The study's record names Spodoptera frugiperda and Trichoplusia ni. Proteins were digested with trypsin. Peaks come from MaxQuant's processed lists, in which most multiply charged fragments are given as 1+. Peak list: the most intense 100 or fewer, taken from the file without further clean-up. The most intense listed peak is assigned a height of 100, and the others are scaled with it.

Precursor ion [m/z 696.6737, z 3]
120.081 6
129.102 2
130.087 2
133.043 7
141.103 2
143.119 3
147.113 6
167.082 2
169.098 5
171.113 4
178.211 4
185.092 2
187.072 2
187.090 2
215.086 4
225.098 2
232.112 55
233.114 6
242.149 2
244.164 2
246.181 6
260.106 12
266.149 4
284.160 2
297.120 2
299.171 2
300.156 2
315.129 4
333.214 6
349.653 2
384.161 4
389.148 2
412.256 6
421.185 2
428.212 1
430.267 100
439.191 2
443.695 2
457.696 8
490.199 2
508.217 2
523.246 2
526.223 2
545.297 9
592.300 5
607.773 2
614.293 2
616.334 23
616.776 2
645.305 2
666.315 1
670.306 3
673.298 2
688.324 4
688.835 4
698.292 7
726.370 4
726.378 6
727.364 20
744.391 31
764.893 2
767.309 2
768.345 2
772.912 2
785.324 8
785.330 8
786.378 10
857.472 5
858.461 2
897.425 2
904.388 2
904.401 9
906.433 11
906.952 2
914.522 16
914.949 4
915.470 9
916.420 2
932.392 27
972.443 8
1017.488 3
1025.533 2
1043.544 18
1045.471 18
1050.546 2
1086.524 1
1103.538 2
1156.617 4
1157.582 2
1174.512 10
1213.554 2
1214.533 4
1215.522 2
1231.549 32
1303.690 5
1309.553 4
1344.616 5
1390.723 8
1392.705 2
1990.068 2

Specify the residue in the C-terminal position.
It is lysine (K).

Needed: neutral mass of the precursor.
Subtract 1.00728 from the m/z and multiply the result by 3: 2086.999 Da.

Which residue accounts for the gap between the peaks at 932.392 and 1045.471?
The step is 113.079; leucine or isoleucine (L/I) has residue mass 113.084 and matches it.

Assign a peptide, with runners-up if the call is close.
C[Carbamidomethyl]VETAHSFLEGLQADPSVK
Match confidence: very high, 99%
Other possibilities: nothing close

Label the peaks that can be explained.
430.267 -> y4, 232.112 -> a2, 1231.549 -> b11, 744.391 -> y7, 932.392 -> b8, 616.334 -> y6, 727.364 -> y7-NH3, 1045.471 -> b9, 1043.544 -> y10, 260.106 -> b2, 906.433 -> y17-NH3^2, 1174.512 -> b10, 904.401 -> a8, 545.297 -> y5, 1390.723 -> y13, 457.696 -> b8-H2O^2, 785.324 -> b7, 133.043 -> a1, 698.292 -> b6, 412.256 -> y4-H2O, 147.113 -> y1, 233.114 -> a2 13C, 726.378 -> y7-H2O, 120.081 -> F immonium, 333.214 -> y3, 246.181 -> y2, 857.472 -> y8, 1344.616 -> b12, 1303.690 -> y12, 384.161 -> b7-H2O^2, 315.129 -> int. QAD, 266.149 -> int. PSV-H2O, 1156.617 -> y11, 914.949 -> y17^2, 171.113 -> int. GL, 143.119 -> int. GL-CO, 1017.488 -> a9, 767.309 -> b7-H2O, 167.082 -> int. PS-H2O, 284.160 -> int. PSV, 130.087 -> y1-NH3, 242.149 -> int. LQ, 523.246 -> b9^2, 300.156 -> y6-NH3^2, 129.102 -> y1-H2O, 490.199 -> b4, 299.171 -> int. GLQ, 187.072 -> int. EG, 185.092 -> int. PS, 439.191 -> int. ETAH, 349.653 -> b6^2, 389.148 -> b3, 1025.533 -> y10-H2O, 225.098 -> int. HS, 428.212 -> int. EGLQ

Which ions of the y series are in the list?
y1, y2, y3, y4, y5, y6, y7, y8, y10, y11, y12, y13 and y17.

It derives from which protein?
Ecdysteroid-phosphate phosphatase (LOC113498900, A0A7E5W3N1, Trichoplusia ni), residues 533 to 551.

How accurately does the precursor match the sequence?
Error in ppm: 0.0 (calculated m/z 696.6737).